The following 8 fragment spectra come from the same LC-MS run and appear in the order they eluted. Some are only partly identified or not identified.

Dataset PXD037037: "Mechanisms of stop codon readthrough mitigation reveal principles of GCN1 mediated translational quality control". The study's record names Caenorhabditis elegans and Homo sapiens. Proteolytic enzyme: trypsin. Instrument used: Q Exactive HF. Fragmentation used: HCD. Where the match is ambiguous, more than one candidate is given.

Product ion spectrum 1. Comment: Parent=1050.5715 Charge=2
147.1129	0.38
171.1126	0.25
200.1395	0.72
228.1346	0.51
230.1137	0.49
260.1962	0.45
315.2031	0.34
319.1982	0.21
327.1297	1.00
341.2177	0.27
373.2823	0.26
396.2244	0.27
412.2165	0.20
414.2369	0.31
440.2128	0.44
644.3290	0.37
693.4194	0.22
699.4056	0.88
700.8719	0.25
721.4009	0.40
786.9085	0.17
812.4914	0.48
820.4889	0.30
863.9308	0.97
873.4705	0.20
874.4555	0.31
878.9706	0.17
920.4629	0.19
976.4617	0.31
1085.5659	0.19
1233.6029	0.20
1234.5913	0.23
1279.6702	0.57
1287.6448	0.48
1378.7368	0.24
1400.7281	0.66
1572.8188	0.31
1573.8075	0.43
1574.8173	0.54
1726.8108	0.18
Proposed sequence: TAGIALGHVGHSADLPNDILK with an M+1 precursor
Posterior probability: 99%
Other contenders: none close
Protein match: TOG domain-containing protein (gcn-1, B3CJ34); Residues the ladder does not order: T1-G3, G7-H8, G10-D14, P16-D18
Assigned peaks:
147.1129	0.38 (y(1))
171.1126	0.25 (internal GI)
200.1395	0.72 (n/a)
228.1346	0.51 (n/a)
230.1137	0.49 (b(3))
260.1962	0.45 (y(2))
315.2031	0.34 (n/a)
319.1982	0.21 (n/a)
327.1297	1.00 (internal PND)
341.2177	0.27 (n/a)
373.2823	0.26 (y(3))
396.2244	0.27 (b(5)-H2O)
412.2165	0.20 (n/a)
414.2369	0.31 (b(5))
440.2128	0.44 (internal DLPN)
644.3290	0.37 (b(14)(2+))
693.4194	0.22 (n/a)
699.4056	0.88 (y(6))
700.8719	0.25 (b(15)(2+))
721.4009	0.40 (b(8))
786.9085	0.17 (y(15)(2+))
812.4914	0.48 (y(7))
820.4889	0.30 (n/a)
863.9308	0.97 (b(18)(2+))
873.4705	0.20 (n/a)
874.4555	0.31 (n/a)
878.9706	0.17 (y(17)(2+))
920.4629	0.19 (b(19)(2+))
976.4617	0.31 (n/a)
1085.5659	0.19 (n/a)
1233.6029	0.20 (n/a)
1234.5913	0.23 (n/a)
1279.6702	0.57 (y(12))
1287.6448	0.48 (b(14))
1378.7368	0.24 (y(13))
1400.7281	0.66 (b(15))
1572.8188	0.31 (y(15))
1573.8075	0.43 (n/a)
1574.8173	0.54 (n/a)
1726.8108	0.18 (n/a)

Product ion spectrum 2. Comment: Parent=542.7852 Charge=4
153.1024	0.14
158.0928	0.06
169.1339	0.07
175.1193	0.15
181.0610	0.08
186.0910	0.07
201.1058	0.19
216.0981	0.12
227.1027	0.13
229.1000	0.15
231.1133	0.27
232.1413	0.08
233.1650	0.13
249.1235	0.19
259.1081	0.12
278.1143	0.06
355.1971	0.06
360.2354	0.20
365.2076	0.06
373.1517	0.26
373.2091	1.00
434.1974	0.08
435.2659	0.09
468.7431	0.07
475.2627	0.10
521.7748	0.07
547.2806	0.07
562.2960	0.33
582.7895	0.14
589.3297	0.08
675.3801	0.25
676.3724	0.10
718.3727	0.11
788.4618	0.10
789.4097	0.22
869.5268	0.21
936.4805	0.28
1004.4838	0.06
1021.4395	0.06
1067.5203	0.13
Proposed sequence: LFNTHYVEYNVLLSN[Deamidated]GRK
Posterior probability: 90%
Other contenders: none close
Precursor error: +2.5 ppm; Protein match: Chromo domain-containing protein (cec-5, Q19973); Residues the ladder does not order: L1-E8, Y9-V11, G16-K18
Assigned peaks:
153.1024	0.14 (n/a)
158.0928	0.06 (n/a)
169.1339	0.07 (n/a)
175.1193	0.15 (n/a)
181.0610	0.08 (n/a)
186.0910	0.07 (n/a)
201.1058	0.19 (n/a)
216.0981	0.12 (n/a)
227.1027	0.13 (n/a)
229.1000	0.15 (n/a)
231.1133	0.27 (n/a)
232.1413	0.08 (n/a)
233.1650	0.13 (a(2))
249.1235	0.19 (n/a)
259.1081	0.12 (n/a)
278.1143	0.06 (n/a)
355.1971	0.06 (n/a)
360.2354	0.20 (y(3))
365.2076	0.06 (n/a)
373.1517	0.26 (n/a)
373.2091	1.00 (n/a)
434.1974	0.08 (n/a)
435.2659	0.09 (y(8)-H2O(2+))
468.7431	0.07 (n/a)
475.2627	0.10 (y(4))
521.7748	0.07 (n/a)
547.2806	0.07 (n/a)
562.2960	0.33 (y(5))
582.7895	0.14 (n/a)
589.3297	0.08 (n/a)
675.3801	0.25 (y(6))
676.3724	0.10 (n/a)
718.3727	0.11 (n/a)
788.4618	0.10 (y(7))
789.4097	0.22 (n/a)
869.5268	0.21 (y(8)-H2O)
936.4805	0.28 (n/a)
1004.4838	0.06 (b(8))
1021.4395	0.06 (n/a)
1067.5203	0.13 (n/a)

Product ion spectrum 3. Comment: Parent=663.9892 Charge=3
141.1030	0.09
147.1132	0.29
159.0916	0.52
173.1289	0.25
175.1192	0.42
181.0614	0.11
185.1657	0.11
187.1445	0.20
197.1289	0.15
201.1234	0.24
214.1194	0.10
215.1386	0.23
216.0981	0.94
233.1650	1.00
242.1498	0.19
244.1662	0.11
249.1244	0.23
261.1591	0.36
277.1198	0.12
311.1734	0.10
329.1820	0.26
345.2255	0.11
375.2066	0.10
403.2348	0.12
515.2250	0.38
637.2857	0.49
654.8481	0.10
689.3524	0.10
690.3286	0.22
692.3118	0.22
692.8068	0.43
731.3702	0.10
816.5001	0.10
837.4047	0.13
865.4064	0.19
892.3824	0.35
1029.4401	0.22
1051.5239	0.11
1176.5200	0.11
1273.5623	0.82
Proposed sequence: FLSQIQPFHC[Carbamidomethyl]EQ[Deamidated]ELGR
Posterior probability: 85%
Other contenders: other - 15%
Precursor error: +2.2 ppm; Protein match: Kettin homolog (ketn-1, V6CLP5); Residues the ladder does not order: F1-L2, S3-Q6, C10-E13, L14-G15
Assigned peaks:
141.1030	0.09 (n/a)
147.1132	0.29 (n/a)
159.0916	0.52 (n/a)
173.1289	0.25 (internal LS-CO)
175.1192	0.42 (y(1))
181.0614	0.11 (n/a)
185.1657	0.11 (n/a)
187.1445	0.20 (n/a)
197.1289	0.15 (n/a)
201.1234	0.24 (internal LS)
214.1194	0.10 (n/a)
215.1386	0.23 (n/a)
216.0981	0.94 (internal SQ)
233.1650	1.00 (a(2))
242.1498	0.19 (internal QI)
244.1662	0.11 (n/a)
249.1244	0.23 (n/a)
261.1591	0.36 (b(2))
277.1198	0.12 (n/a)
311.1734	0.10 (internal LSQ-H2O)
329.1820	0.26 (internal LSQ)
345.2255	0.11 (y(3))
375.2066	0.10 (n/a)
403.2348	0.12 (n/a)
515.2250	0.38 (y(8)(2+))
637.2857	0.49 (y(10)(2+))
654.8481	0.10 (n/a)
689.3524	0.10 (n/a)
690.3286	0.22 (n/a)
692.3118	0.22 (y(11)-H2O(2+))
692.8068	0.43 (y(11)-NH3(2+))
731.3702	0.10 (n/a)
816.5001	0.10 (n/a)
837.4047	0.13 (n/a)
865.4064	0.19 (y(14)(2+))
892.3824	0.35 (y(7))
1029.4401	0.22 (y(8))
1051.5239	0.11 (n/a)
1176.5200	0.11 (y(9))
1273.5623	0.82 (y(10))

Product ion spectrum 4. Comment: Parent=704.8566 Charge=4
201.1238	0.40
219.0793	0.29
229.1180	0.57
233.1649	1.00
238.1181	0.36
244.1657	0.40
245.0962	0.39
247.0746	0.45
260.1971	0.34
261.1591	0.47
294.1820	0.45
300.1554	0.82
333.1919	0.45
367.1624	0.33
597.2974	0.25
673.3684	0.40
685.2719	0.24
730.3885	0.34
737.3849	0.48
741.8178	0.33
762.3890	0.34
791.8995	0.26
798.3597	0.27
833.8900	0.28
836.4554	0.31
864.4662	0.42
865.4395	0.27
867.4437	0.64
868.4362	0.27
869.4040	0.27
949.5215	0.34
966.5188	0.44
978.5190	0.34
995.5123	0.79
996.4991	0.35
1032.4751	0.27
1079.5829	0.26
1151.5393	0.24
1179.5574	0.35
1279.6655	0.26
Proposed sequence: IFEVRPN[Deamidated]GQSYPM[Oxidation]AELVGHSGPVWK with an M+1 precursor
Posterior probability: 70%
Other contenders: IFEVRPNGQSYPM[Oxidation]AELVGHSGPVWK with an M+2 precursor - 10%; other - 20%
A deamidated peptide is hard to tell from a heavier isotope of the unmodified one.
Protein match: Protein SEC13 homolog (npp-20, Q9N4A7)
Assigned peaks, assuming the first:
201.1238	0.40 (n/a)
219.0793	0.29 (n/a)
229.1180	0.57 (n/a)
233.1649	1.00 (a(2))
238.1181	0.36 (n/a)
244.1657	0.40 (n/a)
245.0962	0.39 (n/a)
247.0746	0.45 (n/a)
260.1971	0.34 (n/a)
261.1591	0.47 (b(2))
294.1820	0.45 (n/a)
300.1554	0.82 (n/a)
333.1919	0.45 (y(2))
367.1624	0.33 (n/a)
597.2974	0.25 (n/a)
673.3684	0.40 (y(6))
685.2719	0.24 (n/a)
730.3885	0.34 (y(14)-CH4SO(2+))
737.3849	0.48 (n/a)
741.8178	0.33 (n/a)
762.3890	0.34 (y(14)(2+))
791.8995	0.26 (n/a)
798.3597	0.27 (n/a)
833.8900	0.28 (n/a)
836.4554	0.31 (n/a)
864.4662	0.42 (n/a)
865.4395	0.27 (n/a)
867.4437	0.64 (y(8))
868.4362	0.27 (n/a)
869.4040	0.27 (n/a)
949.5215	0.34 (n/a)
966.5188	0.44 (y(9))
978.5190	0.34 (n/a)
995.5123	0.79 (n/a)
996.4991	0.35 (n/a)
1032.4751	0.27 (n/a)
1079.5829	0.26 (y(10))
1151.5393	0.24 (n/a)
1179.5574	0.35 (n/a)
1279.6655	0.26 (y(12))

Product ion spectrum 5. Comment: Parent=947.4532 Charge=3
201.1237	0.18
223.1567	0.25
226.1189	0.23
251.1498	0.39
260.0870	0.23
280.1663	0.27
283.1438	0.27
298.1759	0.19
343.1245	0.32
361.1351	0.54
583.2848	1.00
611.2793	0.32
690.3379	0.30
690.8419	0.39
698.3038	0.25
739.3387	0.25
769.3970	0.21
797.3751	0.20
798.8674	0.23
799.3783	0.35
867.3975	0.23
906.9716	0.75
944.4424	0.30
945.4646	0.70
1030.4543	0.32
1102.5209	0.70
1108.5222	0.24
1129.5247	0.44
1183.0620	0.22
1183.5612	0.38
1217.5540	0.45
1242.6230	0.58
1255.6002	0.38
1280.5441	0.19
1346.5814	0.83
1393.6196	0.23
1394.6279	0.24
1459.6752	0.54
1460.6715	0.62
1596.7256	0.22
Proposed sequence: SGDTIHQQYVLHLEDGTFVDSSFSR with an M+2 precursor
Posterior probability: 99%
Other contenders: none close
Protein match: peptidylprolyl isomerase (fkb-5, Q95Q60); Residues the ladder does not order: S1-D3, G16-T17, S21-R25
Assigned peaks:
201.1237	0.18 (n/a)
223.1567	0.25 (internal IH-CO)
226.1189	0.23 (n/a)
251.1498	0.39 (internal IH)
260.0870	0.23 (b(3))
280.1663	0.27 (n/a)
283.1438	0.27 (y(5)-H2O(2+))
298.1759	0.19 (n/a)
343.1245	0.32 (b(4)-H2O)
361.1351	0.54 (b(4))
583.2848	1.00 (y(5))
611.2793	0.32 (b(6))
690.3379	0.30 (b(12)(2+))
690.8419	0.39 (b(12)(2+) M+1)
698.3038	0.25 (y(6))
739.3387	0.25 (b(7))
769.3970	0.21 (n/a)
797.3751	0.20 (y(7))
798.8674	0.23 (y(14)(2+))
799.3783	0.35 (n/a)
867.3975	0.23 (b(8))
906.9716	0.75 (n/a)
944.4424	0.30 (y(8))
945.4646	0.70 (n/a)
1030.4543	0.32 (b(9))
1102.5209	0.70 (y(10))
1108.5222	0.24 (n/a)
1129.5247	0.44 (b(10))
1183.0620	0.22 (y(20)(2+))
1183.5612	0.38 (y(20)(2+) M+1)
1217.5540	0.45 (y(11))
1242.6230	0.58 (b(11))
1255.6002	0.38 (n/a)
1280.5441	0.19 (n/a)
1346.5814	0.83 (y(12))
1393.6196	0.23 (n/a)
1394.6279	0.24 (n/a)
1459.6752	0.54 (y(13))
1460.6715	0.62 (y(13) M+1)
1596.7256	0.22 (y(14))

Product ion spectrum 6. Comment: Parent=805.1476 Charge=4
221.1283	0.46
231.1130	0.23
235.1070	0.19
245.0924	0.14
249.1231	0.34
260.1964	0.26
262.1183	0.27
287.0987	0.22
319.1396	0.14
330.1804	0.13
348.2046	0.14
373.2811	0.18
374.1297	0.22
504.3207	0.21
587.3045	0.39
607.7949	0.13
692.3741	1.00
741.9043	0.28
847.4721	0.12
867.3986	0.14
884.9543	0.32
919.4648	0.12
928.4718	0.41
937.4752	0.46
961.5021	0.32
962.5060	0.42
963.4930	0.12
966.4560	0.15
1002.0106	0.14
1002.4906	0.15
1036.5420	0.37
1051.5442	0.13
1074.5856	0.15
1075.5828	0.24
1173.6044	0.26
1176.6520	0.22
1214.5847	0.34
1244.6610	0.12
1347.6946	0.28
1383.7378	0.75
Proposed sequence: FTVNLHTNTADFSGNDVPLHVSVRFDEGK with an M+1 precursor
Posterior probability: 80%
Other contenders: FTVNLHTN[Deamidated]TADFSGNDVPLHVSVRFDEGK - 5%; FTVN[Deamidated]LHTNTADFSGNDVPLHVSVRFDEGK - 5%
A deamidated peptide is hard to tell from a heavier isotope of the unmodified one.
Protein match: 32 kDa GBP (lec-2, Q20684)
Assigned peaks, assuming the first:
221.1283	0.46 (a(2))
231.1130	0.23 (b(2)-H2O)
235.1070	0.19 (internal FS)
245.0924	0.14 (n/a)
249.1231	0.34 (b(2))
260.1964	0.26 (n/a)
262.1183	0.27 (n/a)
287.0987	0.22 (internal GND)
319.1396	0.14 (n/a)
330.1804	0.13 (b(3)-H2O)
348.2046	0.14 (internal PLH)
373.2811	0.18 (n/a)
374.1297	0.22 (internal SGND)
504.3207	0.21 (n/a)
587.3045	0.39 (y(10)(2+))
607.7949	0.13 (b(11)(2+))
692.3741	1.00 (y(12)(2+))
741.9043	0.28 (y(13)(2+))
847.4721	0.12 (n/a)
867.3986	0.14 (n/a)
884.9543	0.32 (y(16)(2+))
919.4648	0.12 (y(8)-H2O)
928.4718	0.41 (y(17)(2+))
937.4752	0.46 (y(8))
961.5021	0.32 (n/a)
962.5060	0.42 (n/a)
963.4930	0.12 (n/a)
966.4560	0.15 (n/a)
1002.0106	0.14 (y(18)(2+))
1002.4906	0.15 (n/a)
1036.5420	0.37 (y(9))
1051.5442	0.13 (n/a)
1074.5856	0.15 (n/a)
1075.5828	0.24 (n/a)
1173.6044	0.26 (y(10))
1176.6520	0.22 (n/a)
1214.5847	0.34 (b(11))
1244.6610	0.12 (n/a)
1347.6946	0.28 (n/a)
1383.7378	0.75 (y(12))

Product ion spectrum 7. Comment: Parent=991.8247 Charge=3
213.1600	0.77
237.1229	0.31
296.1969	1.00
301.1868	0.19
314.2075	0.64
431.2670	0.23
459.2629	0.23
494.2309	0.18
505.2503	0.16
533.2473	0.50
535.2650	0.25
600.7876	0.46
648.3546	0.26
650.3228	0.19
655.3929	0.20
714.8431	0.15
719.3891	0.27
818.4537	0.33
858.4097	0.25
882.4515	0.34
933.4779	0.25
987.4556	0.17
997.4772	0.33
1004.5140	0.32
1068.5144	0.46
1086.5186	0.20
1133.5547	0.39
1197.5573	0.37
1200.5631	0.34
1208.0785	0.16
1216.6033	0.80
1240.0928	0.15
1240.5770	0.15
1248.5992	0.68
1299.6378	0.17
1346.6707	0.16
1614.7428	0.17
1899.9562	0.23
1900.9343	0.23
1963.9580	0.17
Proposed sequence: VLTYPPSNHPLDEVNVEADYAINM[Oxidation]VR with an M+1 precursor
Posterior probability: 90%
Other contenders: none close
Protein match: acylaminoacyl-peptidase (dpf-5, Q9TYX1); Residues the ladder does not order: V1-L2, P5-H9, P10-V16, N23-R26
Assigned peaks:
213.1600	0.77 (b(2))
237.1229	0.31 (n/a)
296.1969	1.00 (b(3)-H2O)
301.1868	0.19 (n/a)
314.2075	0.64 (b(3))
431.2670	0.23 (n/a)
459.2629	0.23 (b(4)-H2O)
494.2309	0.18 (n/a)
505.2503	0.16 (n/a)
533.2473	0.50 (internal PPSNH)
535.2650	0.25 (y(4))
600.7876	0.46 (n/a)
648.3546	0.26 (y(5))
650.3228	0.19 (n/a)
655.3929	0.20 (y(6)-CH4SO)
714.8431	0.15 (n/a)
719.3891	0.27 (y(6))
818.4537	0.33 (y(7)-CH4SO)
858.4097	0.25 (n/a)
882.4515	0.34 (y(7))
933.4779	0.25 (y(8)-CH4SO)
987.4556	0.17 (n/a)
997.4772	0.33 (y(8))
1004.5140	0.32 (y(9)-CH4SO)
1068.5144	0.46 (y(9))
1086.5186	0.20 (n/a)
1133.5547	0.39 (y(10)-CH4SO)
1197.5573	0.37 (y(10))
1200.5631	0.34 (n/a)
1208.0785	0.16 (n/a)
1216.6033	0.80 (y(22)-CH4SO(2+))
1240.0928	0.15 (y(22)-NH3(2+))
1240.5770	0.15 (n/a)
1248.5992	0.68 (y(22)(2+))
1299.6378	0.17 (n/a)
1346.6707	0.16 (y(12)-CH4SO)
1614.7428	0.17 (n/a)
1899.9562	0.23 (y(17)-CH4SO)
1900.9343	0.23 (n/a)
1963.9580	0.17 (y(17))

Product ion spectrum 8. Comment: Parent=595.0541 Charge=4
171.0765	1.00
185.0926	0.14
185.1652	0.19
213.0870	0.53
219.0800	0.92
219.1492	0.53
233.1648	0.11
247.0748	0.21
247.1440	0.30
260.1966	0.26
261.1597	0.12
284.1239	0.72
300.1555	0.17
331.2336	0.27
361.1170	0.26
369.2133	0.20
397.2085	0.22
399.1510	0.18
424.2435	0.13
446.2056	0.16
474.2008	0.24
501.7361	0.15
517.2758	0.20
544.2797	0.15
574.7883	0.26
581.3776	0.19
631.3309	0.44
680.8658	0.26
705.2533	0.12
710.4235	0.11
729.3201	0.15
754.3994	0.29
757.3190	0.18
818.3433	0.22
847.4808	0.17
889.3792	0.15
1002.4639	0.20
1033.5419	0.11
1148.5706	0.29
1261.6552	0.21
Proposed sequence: KKFAHAPTWC[Carbamidomethyl]DADMSLQQIK with an M+2 precursor
Posterior probability: 30%
Other contenders: other - 70%
Assigned peaks:
171.0765	1.00 (n/a)
185.0926	0.14 (n/a)
185.1652	0.19 (n/a)
213.0870	0.53 (n/a)
219.0800	0.92 (n/a)
219.1492	0.53 (n/a)
233.1648	0.11 (n/a)
247.0748	0.21 (n/a)
247.1440	0.30 (n/a)
260.1966	0.26 (y(2))
261.1597	0.12 (n/a)
284.1239	0.72 (n/a)
300.1555	0.17 (n/a)
331.2336	0.27 (n/a)
361.1170	0.26 (n/a)
369.2133	0.20 (n/a)
397.2085	0.22 (n/a)
399.1510	0.18 (n/a)
424.2435	0.13 (y(7)(2+))
446.2056	0.16 (n/a)
474.2008	0.24 (n/a)
501.7361	0.15 (n/a)
517.2758	0.20 (y(9)(2+))
544.2797	0.15 (n/a)
574.7883	0.26 (y(10)(2+))
581.3776	0.19 (n/a)
631.3309	0.44 (n/a)
680.8658	0.26 (n/a)
705.2533	0.12 (n/a)
710.4235	0.11 (n/a)
729.3201	0.15 (n/a)
754.3994	0.29 (n/a)
757.3190	0.18 (n/a)
818.3433	0.22 (n/a)
847.4808	0.17 (y(7))
889.3792	0.15 (n/a)
1002.4639	0.20 (n/a)
1033.5419	0.11 (y(9))
1148.5706	0.29 (y(10))
1261.6552	0.21 (n/a)